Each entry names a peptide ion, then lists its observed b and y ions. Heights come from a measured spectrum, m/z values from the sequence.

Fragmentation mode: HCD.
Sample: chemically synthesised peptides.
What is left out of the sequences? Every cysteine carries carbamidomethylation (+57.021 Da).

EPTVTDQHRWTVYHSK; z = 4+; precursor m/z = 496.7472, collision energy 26
147.113 30 y1
234.145 50 y2
371.204 20 y3
447.899 40 y10+++
486.241 90 y11+++
519.923 999 y12+++
534.267 40 y4
538.785 40 y8++
552.946 280 y13+++
586.629 360 y14+++
607.315 80 y9++
633.336 20 y5
671.344 70 y10++
728.858 80 y11++
734.383 20 y6
779.381 350 y12++
828.916 20 y13++
920.462 10 y7

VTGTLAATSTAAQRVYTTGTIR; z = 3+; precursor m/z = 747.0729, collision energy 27
175.119 30 y1
201.123 120 b2
258.145 10 b3
359.193 60 b4
472.277 40 b5
533.804 10 y9++
543.314 30 b6
614.351 10 b7
633.352 30 y11++
648.367 20 y6
665.360 10 b14++
668.870 30 y12++
714.894 10 b15++
719.394 50 y13++
762.910 150 y14++
811.431 30 y7
813.434 410 y15++
848.952 699 y16++
884.471 999 y17++
941.013 370 y18++
991.537 60 y19++
1020.048 529 y20++
1070.572 130 y21++

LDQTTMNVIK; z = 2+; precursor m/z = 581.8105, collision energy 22
147.113 370 y1
229.118 529 b2
260.197 240 y2
357.177 410 b3
359.265 60 y3
458.225 170 b4
467.755 889 y8++
473.308 210 y4
525.268 100 y9++
559.272 30 b5
604.349 350 y5
690.313 50 b6
705.396 779 y6
806.444 999 y7
903.424 100 b8
934.503 559 y8
1016.508 90 b9
1049.530 430 y9

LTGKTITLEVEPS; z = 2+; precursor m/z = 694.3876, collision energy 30
106.050 40 y1
203.103 999 y2
215.139 40 b2
332.145 30 y3
400.255 20 b4
479.284 70 b9++
501.303 30 b5
528.819 10 b10++
614.387 50 b6
715.435 30 b7
828.519 50 b8
957.562 120 b9
1056.630 60 b10
1185.672 160 b11

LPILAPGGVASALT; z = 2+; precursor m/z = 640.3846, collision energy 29
120.066 223 y1
211.144 276 b2
233.150 579 y2
304.187 26 y3
324.228 381 b3
391.219 26 y4
437.312 263 b4
462.256 13 y5
508.349 749 b5
662.424 39 b7
719.445 394 b8
772.420 223 y9
818.513 697 b9
843.457 53 y10
889.551 250 b10
976.583 171 b11
1047.620 999 b12
1160.704 53 b13